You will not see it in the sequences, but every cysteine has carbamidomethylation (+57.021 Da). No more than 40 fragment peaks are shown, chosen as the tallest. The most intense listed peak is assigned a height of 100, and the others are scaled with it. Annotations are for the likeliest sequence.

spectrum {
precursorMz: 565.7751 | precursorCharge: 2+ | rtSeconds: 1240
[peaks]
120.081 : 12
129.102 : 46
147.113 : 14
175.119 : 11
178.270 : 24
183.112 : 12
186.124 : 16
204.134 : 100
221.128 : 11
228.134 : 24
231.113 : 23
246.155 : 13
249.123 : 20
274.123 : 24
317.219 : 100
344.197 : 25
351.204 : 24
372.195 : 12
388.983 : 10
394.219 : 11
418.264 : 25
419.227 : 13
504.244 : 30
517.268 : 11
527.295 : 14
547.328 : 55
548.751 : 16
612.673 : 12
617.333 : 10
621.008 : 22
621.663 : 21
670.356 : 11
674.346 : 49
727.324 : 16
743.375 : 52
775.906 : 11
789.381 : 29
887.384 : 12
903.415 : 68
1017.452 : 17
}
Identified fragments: 175.119 y1 +R; 246.155 y2 +A; 504.244 y4 +EE; 617.333 y5 +L; 674.346 y6 +G; 789.381 y7 +D; 903.415 y8 +N; 1017.452 y9 +N; 228.134 b2 +LN
First choice: LNNDGLEEAR
Posterior probability: 0.99
Modifications: none | Chemical formula: C45H75N15O19 | Calculated mass: 1129.5364 Da | Precursor error: -0.6 ppm | Intensity explained: 24% | Bond coverage: 8 of 9 | Observed mass: 1129.536 Da | Order taken from the database: none

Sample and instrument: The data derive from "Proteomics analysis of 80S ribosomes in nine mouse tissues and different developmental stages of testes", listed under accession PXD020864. Species: Mus musculus. Sample details: material: testis; time: adult; extract: 80S ribosome (monosome) proteins. Enzymatic digestion was performed using trypsin. Fragmentation: HCD; instrument: Orbitrap Fusion Lumos.